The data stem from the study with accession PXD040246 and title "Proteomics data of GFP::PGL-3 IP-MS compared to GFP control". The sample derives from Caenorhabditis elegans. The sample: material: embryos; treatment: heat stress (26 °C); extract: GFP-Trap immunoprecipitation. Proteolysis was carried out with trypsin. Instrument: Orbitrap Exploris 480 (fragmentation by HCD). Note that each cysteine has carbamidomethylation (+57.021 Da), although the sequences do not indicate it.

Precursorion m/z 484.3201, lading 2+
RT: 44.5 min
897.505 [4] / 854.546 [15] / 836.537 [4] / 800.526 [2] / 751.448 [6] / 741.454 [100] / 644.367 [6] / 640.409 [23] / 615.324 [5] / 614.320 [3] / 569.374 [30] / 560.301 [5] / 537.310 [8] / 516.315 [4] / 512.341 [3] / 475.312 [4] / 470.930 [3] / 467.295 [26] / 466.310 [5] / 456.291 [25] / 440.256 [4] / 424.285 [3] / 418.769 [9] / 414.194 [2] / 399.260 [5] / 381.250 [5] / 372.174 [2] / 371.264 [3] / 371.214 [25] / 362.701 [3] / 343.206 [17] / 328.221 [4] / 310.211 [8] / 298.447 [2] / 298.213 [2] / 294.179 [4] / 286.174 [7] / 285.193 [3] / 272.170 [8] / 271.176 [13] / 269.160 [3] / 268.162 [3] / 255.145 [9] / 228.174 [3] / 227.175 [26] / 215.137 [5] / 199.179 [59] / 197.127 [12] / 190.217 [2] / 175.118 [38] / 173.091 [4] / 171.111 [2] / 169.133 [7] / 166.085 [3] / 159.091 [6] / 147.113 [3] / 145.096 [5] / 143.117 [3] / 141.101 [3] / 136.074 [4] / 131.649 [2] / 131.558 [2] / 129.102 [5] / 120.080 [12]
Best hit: ILTALLAPR
Match probability: 0.99
Calculated monoisotopic mass: 966.6226 Da
Precursor mass error: +3.1 ppm
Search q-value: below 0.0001
Protein: Protein pad-1 (pad-1, Q9XW10)
Residues: 1225-1233
Precursor neutral mass: 966.626 Da
Stretches of unproven order: none
Peak labels: 145.096 (internal-TA-CO) | 173.091 (internal-TA) | 175.118 (y1) | 197.127 (internal-LT-H2O) | 199.179 (a2) | 215.137 (internal-LT) | 227.175 (b2) | 255.145 (y2-NH3) | 268.162 (internal-LTA-H2O) | 272.170 (y2) | 285.193 (y5²⁺) | 286.174 (internal-LTA) | 298.213 (internal-ALL) | 310.211 (b3-H2O) | 328.221 (b3) | 343.206 (y3) | 371.264 (a4) | 381.250 (b4-H2O) | 399.260 (b4) | 418.769 (y8-H2O²⁺) | 456.291 (y4) | 475.312 (parent-H2O²⁺) | 512.341 (b5) | 569.374 (y5) | 640.409 (y6) | 741.454 (y7) | 836.537 (y8-H2O) | 854.546 (y8)